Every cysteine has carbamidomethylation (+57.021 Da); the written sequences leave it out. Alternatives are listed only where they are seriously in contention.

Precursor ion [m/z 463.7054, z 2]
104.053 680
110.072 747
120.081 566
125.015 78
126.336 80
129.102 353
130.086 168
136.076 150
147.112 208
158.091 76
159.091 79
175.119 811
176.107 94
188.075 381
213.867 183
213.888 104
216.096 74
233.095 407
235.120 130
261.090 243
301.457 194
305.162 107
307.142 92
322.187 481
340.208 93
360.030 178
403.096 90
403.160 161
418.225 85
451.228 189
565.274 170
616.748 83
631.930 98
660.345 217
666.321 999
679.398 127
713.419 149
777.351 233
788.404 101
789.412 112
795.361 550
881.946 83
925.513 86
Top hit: METNEFR (99%)
PTMs: none | Formula: C38H59N11O14S | Backbone bonds with an ion: 6 of 6 | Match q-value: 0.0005 | Protein match: IKBKB interacting protein (IKBIP, A0A8D1S598) | Protein's organism: Sus scrofa | Stretches of unproven order: none
Peak identities: 175.12: y1, 322.19: y2, 451.23: y3, 565.27: y4, 666.32: y5, 795.36: y6, 261.09: b2, 158.09: y1-NH3, 305.16: y2-NH3, 777.35: y6-H2O, 233.10: a2, 216.10: int(TN), 104.05: immonium M, 120.08: immonium F

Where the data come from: Sampled organism(s): Sus scrofa domesticus. The peptides result from digestion with trypsin. Measured on Q Exactive HF (HCD).